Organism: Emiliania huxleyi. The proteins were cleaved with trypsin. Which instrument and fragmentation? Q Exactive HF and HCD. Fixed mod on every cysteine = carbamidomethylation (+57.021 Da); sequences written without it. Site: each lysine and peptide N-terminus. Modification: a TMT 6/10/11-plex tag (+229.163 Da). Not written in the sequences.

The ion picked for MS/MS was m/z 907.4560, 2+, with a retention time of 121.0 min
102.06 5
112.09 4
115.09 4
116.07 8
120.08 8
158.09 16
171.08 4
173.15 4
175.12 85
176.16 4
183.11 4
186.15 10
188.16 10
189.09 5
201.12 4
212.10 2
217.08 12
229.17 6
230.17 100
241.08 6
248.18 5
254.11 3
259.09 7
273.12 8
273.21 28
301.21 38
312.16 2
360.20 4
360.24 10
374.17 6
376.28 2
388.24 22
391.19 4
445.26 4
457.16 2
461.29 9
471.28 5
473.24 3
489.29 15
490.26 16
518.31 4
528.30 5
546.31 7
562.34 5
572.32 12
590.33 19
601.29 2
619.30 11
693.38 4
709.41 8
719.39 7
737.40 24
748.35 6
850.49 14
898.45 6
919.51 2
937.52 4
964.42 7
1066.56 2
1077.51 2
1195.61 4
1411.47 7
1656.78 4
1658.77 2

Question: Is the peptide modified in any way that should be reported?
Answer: No reportable modification.

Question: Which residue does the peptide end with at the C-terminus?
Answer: Arginine (R).

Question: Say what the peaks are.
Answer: y(1) (175.12); y(3) (391.19); y(4) (490.26); y(5) (619.30); y(6) (748.35); y(8) (964.42); y(9) (1077.51); b(1) (301.21); b(2) (388.24); b(3) (489.29); b(4) (590.33); b(5) (737.40); b(6) (850.49); b(7) (937.52); b(8) (1066.56); b(9) (1195.61); y(1)-NH3 (158.09); y(2)-NH3 (273.12); y(3)-NH3 (374.17); y(4)-NH3 (473.24); y(5)-H2O (601.29); b(3)-H2O (471.28); b(4)-H2O (572.32); b(5)-H2O (719.39); b(7)-H2O (919.51); a(1) (273.21); a(2) (360.24); a(3) (461.29); a(4) (562.34); a(5) (709.41); parent-H2O²⁺ (898.45); int(ST-H2O) (171.08); int(LS-H2O) (183.11); int(ST) (189.09); int(LS) (201.12); int(SE) (217.08); int(EE-H2O) (241.08); int(EE) (259.09); imm E (102.06); imm R-NH3 (112.09); imm F (120.08); intact tag (230.17)

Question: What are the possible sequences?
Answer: {"ASTTFLSEEEVTDR": 0.99}

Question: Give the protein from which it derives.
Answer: Acyl carrier protein (EMIHUDRAFT_437007, R1DI06), residues 45 to 58.

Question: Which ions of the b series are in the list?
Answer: b1, b2, b3, b4, b5, b6, b7, b8 and b9.

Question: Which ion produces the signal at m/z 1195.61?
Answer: m/z 1195.61 is assigned as b(9), that is, the first 9 residues (ASTTFLSEE), charge 1+.

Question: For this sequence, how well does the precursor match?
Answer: Calc. m/z 907.4545, error +1.7 ppm.